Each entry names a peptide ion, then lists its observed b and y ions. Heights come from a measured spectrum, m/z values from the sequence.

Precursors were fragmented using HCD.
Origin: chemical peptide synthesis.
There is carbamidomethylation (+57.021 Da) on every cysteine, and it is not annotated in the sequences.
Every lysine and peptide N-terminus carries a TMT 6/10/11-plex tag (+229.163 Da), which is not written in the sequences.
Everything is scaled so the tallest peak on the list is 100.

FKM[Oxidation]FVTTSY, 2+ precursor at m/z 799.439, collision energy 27
182.081	8	y1
269.113	22	y2
370.161	6	y3
377.239	9	b1
471.209	5	y4
514.804	28	b4²⁺
564.338	91	b5²⁺
614.862	91	b6²⁺
665.386	100	b7²⁺
708.902	92	b8²⁺
734.497	9	b2
881.532	6	b3
1028.600	7	b4
1127.669	19	b5
1221.639	6	y8
1228.716	8	b6
1329.764	3	b7

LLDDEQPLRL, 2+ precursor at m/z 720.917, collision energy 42
132.102	2	y1
288.203	15	y2
343.254	69	b1
456.338	29	b2
498.340	27	y4
571.365	57	b3
626.398	32	y5
655.369	6	b9²⁺
686.392	100	b4
755.441	54	y6
815.435	48	b5
870.468	38	y7
943.493	45	b6
985.495	18	y8
1098.579	20	y9
1153.630	8	b8

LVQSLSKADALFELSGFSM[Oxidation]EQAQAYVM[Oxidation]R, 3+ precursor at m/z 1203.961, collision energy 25
700.929	100	b9²⁺
931.045	33	b13²⁺
987.587	67	b14²⁺
1031.103	33	b15²⁺
1133.148	33	b17²⁺

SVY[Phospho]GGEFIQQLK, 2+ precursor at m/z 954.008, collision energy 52
317.202	100	b1
376.276	23	y1
416.271	38	b2
489.360	9	y2
617.418	2	y3
659.300	9	b3
716.322	6	b4
773.343	8	b5
902.386	10	b6
1049.454	3	b7

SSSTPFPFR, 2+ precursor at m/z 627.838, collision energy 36
175.119	81	y1
317.202	20	b1
404.234	12	b2
419.240	24	y3
491.266	25	b3
566.309	4	y4
592.314	100	b4
663.361	34	y5
689.367	4	b5
764.409	13	y6
836.435	92	b6
851.441	12	y7
933.488	3	b7
938.473	25	y8
1080.556	19	b8

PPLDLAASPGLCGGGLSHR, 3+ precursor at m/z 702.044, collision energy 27
175.119	3	y1
399.210	5	y3
422.198	11	y8²⁺
478.740	3	y9²⁺
555.777	100	y11²⁺
599.293	27	y12²⁺
626.337	5	y6
634.812	3	y13²⁺
652.387	22	b4
683.358	24	y7
765.471	16	b5
836.508	16	b6
843.389	22	y8
907.545	19	b7
956.473	3	y9
994.577	32	b8
1013.495	8	y10
1110.547	32	y11
1148.651	3	b10
1197.579	5	y12

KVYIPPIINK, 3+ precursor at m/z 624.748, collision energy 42
294.218	12	b1²⁺
343.752	37	b2²⁺
376.276	16	y1
407.273	8	y5²⁺
425.284	100	b3²⁺
455.800	18	y6²⁺
481.826	30	b4²⁺
490.319	34	y2
530.352	7	b5²⁺
587.428	16	b1
603.403	37	y3
686.497	15	b2
716.487	10	y4
813.540	23	y5
849.560	24	b3
910.592	20	y6
962.644	9	b4

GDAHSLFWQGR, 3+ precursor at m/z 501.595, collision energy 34
175.119	12	y1
232.140	9	y2
287.192	1	b1
305.661	82	b4²⁺
347.177	1	y5²⁺
349.177	96	b5²⁺
360.199	21	y3
402.219	69	b2
405.719	14	b6²⁺
473.256	100	b3
479.253	5	b7²⁺
515.765	3	y8²⁺
546.278	58	y4
551.283	4	y9²⁺
572.293	2	b8²⁺
610.315	12	b4
664.833	2	b10²⁺
693.347	87	y5
697.347	5	b5
806.431	38	y6
810.431	2	b6
893.463	51	y7
957.499	1	b7
1030.522	1	y8

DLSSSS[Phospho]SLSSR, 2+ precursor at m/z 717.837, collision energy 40
175.119	70	y1
262.151	14	y2
345.197	100	b1
349.183	15	y3
458.281	30	b2
462.267	8	y4
545.313	31	b3
549.299	20	y5
632.345	32	b4
719.377	8	b5

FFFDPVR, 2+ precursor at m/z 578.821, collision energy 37
175.119	30	y1
274.187	1	y2
371.240	100	y3
377.239	13	b1
524.307	11	b2
671.375	7	b3
780.404	3	y6
786.402	67	b4
883.455	2	b5
982.524	2	b6

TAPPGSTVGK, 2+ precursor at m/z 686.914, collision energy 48
331.218	100	b1
376.276	16	y1
402.255	45	b2
433.297	50	y2
437.763	3	y7²⁺
486.290	5	y8²⁺
499.308	3	b3
532.366	17	y3
633.413	9	y4
653.382	2	b5
720.445	7	y5
740.414	3	b6
777.467	13	y6
841.462	2	b7
874.520	23	y7
971.572	13	y8
1042.609	1	y9

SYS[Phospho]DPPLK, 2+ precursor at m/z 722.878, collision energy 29
317.202	4	b1
376.276	9	y1
480.266	3	b2
489.360	2	y2
586.413	6	y3
683.465	100	y4
762.291	27	b4
798.492	3	y5

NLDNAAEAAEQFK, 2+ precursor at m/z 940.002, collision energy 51
344.213	100	b1
376.276	16	y1
457.297	22	b2
523.344	6	y2
572.324	68	b3
651.403	1	y3
686.367	39	b4
757.404	18	b5
828.441	8	b6
957.484	6	b7
1028.521	2	b8

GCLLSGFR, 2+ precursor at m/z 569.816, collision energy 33
175.119	100	y1
287.192	15	b1
322.187	5	y2
379.209	12	y3
447.222	34	b2
466.241	12	y4
560.306	65	b3
579.325	13	y5
673.390	59	b4
692.409	9	y6
760.422	32	b5
817.444	51	b6
852.440	9	y7
964.512	24	b7